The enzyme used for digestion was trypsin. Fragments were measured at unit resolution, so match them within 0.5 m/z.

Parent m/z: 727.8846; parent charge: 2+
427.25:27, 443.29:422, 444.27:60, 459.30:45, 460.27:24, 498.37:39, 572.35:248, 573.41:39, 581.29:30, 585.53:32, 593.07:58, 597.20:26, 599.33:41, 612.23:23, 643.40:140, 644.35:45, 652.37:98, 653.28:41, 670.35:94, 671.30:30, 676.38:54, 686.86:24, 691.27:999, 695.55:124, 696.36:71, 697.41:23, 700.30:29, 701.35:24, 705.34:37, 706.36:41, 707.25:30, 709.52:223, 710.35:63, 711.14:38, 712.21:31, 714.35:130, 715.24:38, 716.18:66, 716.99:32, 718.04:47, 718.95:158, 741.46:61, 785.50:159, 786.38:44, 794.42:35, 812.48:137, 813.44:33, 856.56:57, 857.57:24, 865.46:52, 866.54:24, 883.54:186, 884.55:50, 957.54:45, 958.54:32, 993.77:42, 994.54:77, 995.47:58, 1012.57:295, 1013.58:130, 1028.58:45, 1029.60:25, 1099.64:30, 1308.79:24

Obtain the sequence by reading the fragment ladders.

Precursor m/z = 727.8846, charge = 2+, neutral mass = 1453.755 Da.

y series from the C-terminal end, starting value H2O + H+ (19.018):
y? 443.29: +424.27 = an unresolved gap
y? 572.35: +129.06 = E
y? 643.40: +71.05 = A
y? 714.35: +70.95 = A
y? 785.50: +71.15 = A
y? 856.56: +71.06 = A
y? 957.54: +100.98 = T
y? 1028.58: +71.04 = A
y? 1099.64: +71.06 = A
Beyond the last y ion, up to the whole peptide (MH+): 355.12 = an unresolved gap

Here is the b series, read from the N-terminus and starting from a proton (1.007):
b? 427.25: +426.24 = an unresolved gap
b? 498.37: +71.12 = A
b? 599.33: +100.96 = T
b? 670.35: +71.02 = A
b? 741.46: +71.11 = A
b? 812.48: +71.02 = A
b? 883.54: +71.06 = A
b? 1012.57: +129.03 = E
b? 1308.79: +296.22 = an unresolved gap
Difference between MH+ less water and the last b ion: 127.96 = K/Q

Reading, N- to C-terminus: [355.12 Da]AATAAAAE[296.22 Da](K/Q) (unresolved stretches are given as masses).

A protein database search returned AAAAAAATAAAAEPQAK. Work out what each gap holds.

355.12 Da is AAAAA, whose residues add up to 355.186.
296.22 Da is PQA, whose residues add up to 296.148.
The whole peptide comes to 1453.753 Da, against 1453.755 measured.

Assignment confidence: confident
Fragment assignments: 443.29: y4+, 572.35: y5+, 643.40: y6+, 714.35: y7+, 785.50: y8+, 856.56: y9+, 957.54: y10+, 1028.58: y11+, 1099.64: y12+, 427.25: b6+, 498.37: b7+, 599.33: b8+, 670.35: b9+, 741.46: b10+, 812.48: b11+, 883.54: b12+, 1012.57: b13+, 1308.79: b16+, 581.29: b8-H2O+, 652.37: b9-H2O+, 794.42: b11-H2O+, 865.46: b12-H2O+, 994.54: b13-H2O+, 718.95: p-H2O++, 444.27: y4+ M+1, 573.41: y5+ M+1, 644.35: y6+ M+1, 653.28: b9-H2O+ M+1, 671.30: b9+ M+1, 715.24: y7+ M+1, 786.38: y8+ M+1, 813.44: b11+ M+1, 857.57: y9+ M+1, 866.54: b12-H2O+ M+1, 884.55: b12+ M+1, 958.54: y10+ M+1, 995.47: b13-H2O+ M+1, 1013.58: b13+ M+1, 1029.60: y11+ M+1